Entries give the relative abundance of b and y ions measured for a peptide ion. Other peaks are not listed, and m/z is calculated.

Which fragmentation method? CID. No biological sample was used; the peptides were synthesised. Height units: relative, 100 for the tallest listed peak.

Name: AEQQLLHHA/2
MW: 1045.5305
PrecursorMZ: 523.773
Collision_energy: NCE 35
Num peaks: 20
201.087 21 b2
227.114 37 y2
239.132 6 y4++
295.674 3 y5++
329.146 20 b3
359.703 1 y6++
364.173 79 y3
423.733 77 y7++
457.204 21 b4
477.257 77 y4
479.249 100 b8++
488.254 80 y8++
570.288 28 b5
590.341 53 y5
683.372 23 b6
718.399 36 y6
820.431 21 b7
846.458 27 y7
957.490 1 b8
975.501 1 y8

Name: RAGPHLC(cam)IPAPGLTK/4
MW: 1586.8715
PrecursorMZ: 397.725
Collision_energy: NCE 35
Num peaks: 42
143.087 1 b3++
147.113 2 y1
173.764 1 b5+++
181.126 1 y3++
211.459 1 b6+++
228.146 1 b2
248.160 1 y2
258.163 81 y5++
260.143 2 b5++
264.803 1 b7+++
285.167 1 b3
302.497 2 b8+++
316.685 2 b6++
334.848 56 b9+++
342.208 7 y7++
358.527 36 b10+++
361.245 3 y3
382.220 6 b4
390.878 1 b11+++
396.700 1 b7++
409.885 2 b12+++
418.266 7 y4
435.245 1 y12+++
447.580 1 b13+++
453.242 39 b8++
477.931 2 y14+++
481.263 2 b14+++
501.769 1 b9++
515.319 43 y5
519.279 1 b5
535.307 1 y10++
537.287 100 b10++
586.356 1 y6
603.837 1 y11++
614.324 1 b12++
632.363 1 b6
652.363 1 y12++
683.409 3 y7
716.392 1 y14++
721.390 1 b14++
792.393 1 b7
905.477 1 b8

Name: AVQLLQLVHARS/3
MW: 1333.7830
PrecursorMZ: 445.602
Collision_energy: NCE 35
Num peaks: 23
167.098 1 y3++
171.113 10 b2
235.627 1 y4++
262.151 1 y2
285.161 2 y5++
299.171 9 b3
333.188 1 y3
341.703 5 y6++
405.733 9 y7++
412.255 5 b4
462.275 25 y8++
470.247 1 y4
501.808 1 b9++
518.817 50 y9++
525.340 3 b5
537.327 1 b10++
569.315 1 y5
582.846 100 y10++
615.378 1 b11++
653.398 1 b6
682.399 1 y6
766.482 1 b7
865.551 1 b8

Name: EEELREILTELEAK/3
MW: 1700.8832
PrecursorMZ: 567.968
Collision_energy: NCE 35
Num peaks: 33
218.150 7 y2
259.092 1 b2
295.163 1 y5++
329.164 4 b5++
345.687 20 y6++
347.193 5 y3
388.135 1 b3
393.685 6 b6++
402.229 23 y7++
450.227 9 b7++
458.771 2 y8++
460.277 21 y4
501.219 1 b4
506.769 13 b8++
523.292 1 y9++
557.293 6 b9++
589.319 23 y5
601.343 17 y10++
621.814 2 b10++
657.885 5 y11++
678.356 2 b11++
690.367 100 y6
722.406 14 y12++
742.878 5 b12++
778.396 1 b13++
786.363 2 b6
803.451 77 y7
899.447 3 b7
916.535 2 y8
1012.531 1 b8
1045.578 1 y9
1113.579 1 b9
1242.621 1 b10

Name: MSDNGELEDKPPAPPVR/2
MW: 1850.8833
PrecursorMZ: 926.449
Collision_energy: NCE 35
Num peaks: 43
274.187 1 y2
334.107 1 b3
371.240 1 y3
431.269 1 y8++
448.150 1 b4
468.293 22 y4
488.782 1 y9++
505.171 1 b5
539.330 2 y5
553.304 1 y10++
560.235 1 b10++
608.761 1 b11++
609.846 1 y11++
634.214 2 b6
636.383 7 y6
657.288 1 b12++
674.367 1 y12++
702.878 3 y13++
733.436 100 y7
741.332 1 b14++
747.298 2 b7
759.899 36 y14++
817.413 16 y15++
839.393 1 b16++
860.929 3 y16++
861.531 40 y8
876.340 5 b8
976.557 15 y9
991.367 17 b9
1105.600 11 y10
1119.462 16 b10
1216.515 3 b11
1218.684 13 y11
1313.568 1 b12
1347.727 2 y12
1384.605 15 b13
1404.748 2 y13
1481.658 1 b14
1518.791 1 y14
1578.710 1 b15
1633.818 1 y15
1677.779 2 b16
1720.850 1 y16

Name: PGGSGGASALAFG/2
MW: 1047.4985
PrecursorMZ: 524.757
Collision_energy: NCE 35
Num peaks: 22
155.081 1 b2
212.103 1 b3
223.108 27 y2
294.145 11 y3
299.135 1 b4
356.156 1 b5
407.229 15 y4
413.178 2 b6
478.266 18 y5
484.215 13 b7
565.298 9 y6
571.247 6 b8
636.335 2 y7
642.284 17 b9
693.357 1 y8
750.378 1 y9
755.368 22 b10
826.405 100 b11
837.410 2 y10
894.432 1 y11
951.453 1 y12
973.474 1 b12

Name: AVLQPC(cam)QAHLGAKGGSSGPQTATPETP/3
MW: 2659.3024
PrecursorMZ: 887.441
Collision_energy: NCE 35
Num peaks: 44
284.197 1 b3
346.161 1 y3
412.255 3 b4
443.214 9 y4
509.308 1 b5
544.261 3 y5
588.303 1 b11++
615.298 1 y6
669.339 1 b6
687.869 1 b13++
716.346 1 y7
716.380 1 b14++
744.891 1 b15++
771.873 1 y17++
788.407 2 b16++
797.397 1 b7
828.415 1 y18++
844.405 2 y8
860.433 1 b18++
868.435 1 b8
908.960 1 b19++
932.463 1 y20++
972.989 3 b20++
996.493 1 y21++
998.479 1 y10
1005.493 1 b9
1023.513 3 b21++
1059.031 16 b22++
1085.511 1 y11
1109.555 100 b23++
1118.578 1 b10
1125.034 27 y23++
1172.543 1 y12
1175.599 1 b11
1189.064 4 y24++
1222.603 13 b25++
1245.606 3 y25++
1246.636 1 b12
1273.127 23 b26++
1286.586 1 y14
1414.681 1 y15
1431.753 1 b14
1488.774 1 b15
1542.740 1 y17

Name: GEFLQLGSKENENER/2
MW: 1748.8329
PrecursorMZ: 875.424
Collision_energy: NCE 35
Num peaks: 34
304.162 1 y2
334.140 13 b3
418.204 7 y3
447.224 6 b4
480.761 1 b9++
503.233 1 y8++
531.744 1 y9++
545.282 1 b10++
547.247 4 y4
575.282 3 b5
588.286 3 y10++
602.304 1 b11++
652.315 5 y11++
661.290 19 y5
688.366 6 b6
708.857 14 y12++
745.388 2 b7
782.392 34 y13++
788.368 1 b14++
790.333 27 y6
832.420 3 b8
918.428 17 y7
960.515 1 b9
1005.460 22 y8
1062.481 100 y9
1089.557 7 b10
1175.565 51 y10
1203.600 2 b11
1303.624 15 y11
1332.643 4 b12
1416.708 2 y12
1446.686 1 b13
1563.776 1 y13
1575.729 4 b14

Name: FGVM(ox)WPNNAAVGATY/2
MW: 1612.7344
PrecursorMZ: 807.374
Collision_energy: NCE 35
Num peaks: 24
283.129 27 y2
304.166 3 b3
354.166 6 y3
411.187 16 y4
451.201 15 b4
510.256 26 y5
581.293 19 y6
637.280 57 b5
652.330 12 y7
734.333 18 b6
766.373 10 y8
848.376 7 b7
880.416 4 y9
962.419 8 b8
977.469 60 y10
1033.456 24 b9
1104.493 56 b10
1163.548 14 y11
1203.562 100 b11
1260.583 11 b12
1310.583 3 y12
1331.620 58 b13
1432.668 2 b14
1466.673 1 y14

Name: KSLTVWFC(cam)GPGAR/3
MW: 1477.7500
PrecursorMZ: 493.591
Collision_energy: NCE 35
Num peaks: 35
152.092 1 y3++
165.113 1 b3++
175.119 2 y1
200.619 11 y4++
216.134 1 b2
229.130 10 y5++
246.156 2 y2
265.171 1 b5++
303.178 7 y3
309.145 30 y6++
329.218 3 b3
358.211 14 b6++
382.679 29 y7++
400.230 40 y4
430.266 6 b4
431.745 19 b7++
457.252 100 y5
475.719 32 y8++
511.760 22 b8++
525.253 5 y9++
529.334 33 b5
540.271 22 b9++
575.777 3 y10++
588.797 3 b10++
617.282 63 y6
617.308 63 b11++
632.319 2 y11++
652.826 3 b12++
675.835 2 y12++
715.414 31 b6
764.351 14 y7
862.482 14 b7
950.430 1 y8
1022.513 4 b8
1079.534 3 b9